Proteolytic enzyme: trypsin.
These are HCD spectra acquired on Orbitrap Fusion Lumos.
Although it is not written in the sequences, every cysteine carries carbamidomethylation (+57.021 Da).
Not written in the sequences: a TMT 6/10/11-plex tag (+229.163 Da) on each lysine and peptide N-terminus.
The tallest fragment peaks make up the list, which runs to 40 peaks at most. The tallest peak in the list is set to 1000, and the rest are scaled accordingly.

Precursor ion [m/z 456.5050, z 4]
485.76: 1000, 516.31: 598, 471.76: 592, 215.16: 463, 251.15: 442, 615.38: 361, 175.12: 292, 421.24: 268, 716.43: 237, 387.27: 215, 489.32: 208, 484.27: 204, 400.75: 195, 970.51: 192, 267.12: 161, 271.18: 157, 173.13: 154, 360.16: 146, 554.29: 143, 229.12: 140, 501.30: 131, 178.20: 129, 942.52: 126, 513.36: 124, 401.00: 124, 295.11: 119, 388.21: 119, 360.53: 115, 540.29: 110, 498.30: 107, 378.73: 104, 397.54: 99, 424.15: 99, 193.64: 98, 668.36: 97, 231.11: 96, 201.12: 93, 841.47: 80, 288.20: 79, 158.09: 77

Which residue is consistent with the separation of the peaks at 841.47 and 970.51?
The match is glutamate (E): gap 129.04, residue mass 129.04.

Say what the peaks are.
mz,ion
175.12,y1 +R
288.20,y2 +L
387.27,y3 +V
516.31,y4 +E
615.38,y5 +V
716.43,y6 +T
193.64,b1^2 +R
501.30,b2 +D
251.15,b2^2
841.47,b6
421.24,b6^2
970.51,b7 +E
485.76,b7^2
554.29,b8^2 +H
158.09,y1-17
271.18,y2-17
498.30,y4-18
484.27,b2-17
668.36,b4-17
942.52,a7
173.13,int. TV-28
201.12,int. TV
229.12,int. VE

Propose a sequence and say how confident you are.
RDPSVGEHTVEVLR
Estimated confidence: 99%
Other candidates: none close